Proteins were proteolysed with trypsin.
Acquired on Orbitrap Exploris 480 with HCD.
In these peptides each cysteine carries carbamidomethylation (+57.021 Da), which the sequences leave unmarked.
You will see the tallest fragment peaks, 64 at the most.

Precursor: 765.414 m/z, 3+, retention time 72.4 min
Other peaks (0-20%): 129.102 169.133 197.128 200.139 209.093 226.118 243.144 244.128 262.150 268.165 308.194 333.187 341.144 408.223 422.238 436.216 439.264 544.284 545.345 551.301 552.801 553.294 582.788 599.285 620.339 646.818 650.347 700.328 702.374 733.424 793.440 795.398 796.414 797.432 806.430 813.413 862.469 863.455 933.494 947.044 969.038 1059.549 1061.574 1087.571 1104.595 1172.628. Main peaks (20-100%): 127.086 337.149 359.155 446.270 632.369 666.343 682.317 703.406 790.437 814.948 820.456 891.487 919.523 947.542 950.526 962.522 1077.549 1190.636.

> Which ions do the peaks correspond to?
{"y2 +SR": 262.150, "y3 +A": 333.187, "y4 +L": 446.270, "y6 +SV": 632.369, "y7 +A": 703.406, "y8 +S": 790.437, "y9 +T": 891.487, "y10 +A": 962.522, "y11 +D": 1077.549, "y12 +I": 1190.636, "y16++": 814.948, "b2 +DK": 244.128, "b3 +D": 359.155, "b6 +PPI": 666.343, "b8 +PV": 862.469, "b9 +A": 933.494, "b10 +K[+43.0058]": 1104.595, "b10++": 552.801, "b13++ +IDA": 702.374, "b15++ +TS": 796.414, "y12-H2O": 1172.628, "y16-NH3++": 806.430, "b2-H2O": 226.118, "b3-H2O": 341.144, "b10-NH3": 1087.571, "PV-CO internal": 169.133, "PV internal": 197.128, "AK[+43.0058] internal": 243.144, "PVA internal": 268.165, "PPI internal": 308.194, "PVAK[+43.0058] internal": 439.264}

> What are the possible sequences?
DKDPPIPVAK[+43.0058]IDATSASVLASR
P(correct): 90%
Other contenders: none close

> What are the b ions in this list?
b2, b3, b6, b8, b9, b10, b13 and b15.

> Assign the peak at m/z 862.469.
At m/z 862.469 the ion is b8, which denotes the first 8 residues (DKDPPIPV), charge 1+.

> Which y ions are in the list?
y2, y3, y4, y6, y7, y8, y9, y10, y11, y12 and y16.